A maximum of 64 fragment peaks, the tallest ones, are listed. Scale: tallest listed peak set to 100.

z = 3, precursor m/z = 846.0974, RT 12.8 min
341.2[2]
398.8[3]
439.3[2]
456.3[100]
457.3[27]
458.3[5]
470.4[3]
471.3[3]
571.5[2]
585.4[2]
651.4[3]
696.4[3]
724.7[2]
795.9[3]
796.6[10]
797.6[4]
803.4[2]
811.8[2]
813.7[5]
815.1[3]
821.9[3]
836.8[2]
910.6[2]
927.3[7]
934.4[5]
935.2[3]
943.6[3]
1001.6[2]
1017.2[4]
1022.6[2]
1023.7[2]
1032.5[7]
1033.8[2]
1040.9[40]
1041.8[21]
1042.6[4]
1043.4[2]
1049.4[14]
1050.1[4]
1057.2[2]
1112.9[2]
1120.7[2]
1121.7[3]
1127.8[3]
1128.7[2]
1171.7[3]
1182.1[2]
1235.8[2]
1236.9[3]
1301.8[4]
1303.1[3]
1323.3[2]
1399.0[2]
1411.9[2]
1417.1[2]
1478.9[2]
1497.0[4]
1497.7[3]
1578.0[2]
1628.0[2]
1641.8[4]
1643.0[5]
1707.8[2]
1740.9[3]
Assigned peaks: [(456.3, "y4"), (571.5, "y5 +D"), (796.6, "y7 +PK"), (943.6, "y8 +F"), (1040.9, "y9 +P"), (1127.8, "y10 +S"), (1301.8, "y12 +SS"), (651.4, "y12^2"), (927.3, "y17^2"), (1049.4, "y19^2 +PM[+15.9949]"), (1120.7, "b10"), (1235.8, "b11 +D"), (1497.0, "b14 +SSS"), (1740.9, "b16 +PF"), (457.3, "y4 M+1"), (1041.8, "y9 M+1"), (1128.7, "y10 M+1")]
Best hit: DVPKPM[+15.9949]PQ[+0.9840]PIDSSSPFPKDPALR
Probability correct: 90%
PTMs: oxidation on M6 and deamidation on Q8
Molecular formula: C113H178N28O36S
Calculated mass: 2535.2679 Da
Intensity explained: 66%
Bond coverage: 10 of 22
Measured neutral mass: 2535.270 Da
Residues the ladder does not order: D1-K4, P5-M6, P7-I10, P17-K18, P20-R23

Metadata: The sample material stems from Rattus norvegicus. Sample details: strain: CHO; material: cells; genotype: stable expression of RNG140-GFP; treatment: anti-GFP immunoprecipitation; extract: immunoprecipitate, in-gel trypsin digest. Digestion was done with trypsin. Spectra were acquired on LTQ Orbitrap Elite. Fragment m/z values are accurate only to about 0.5.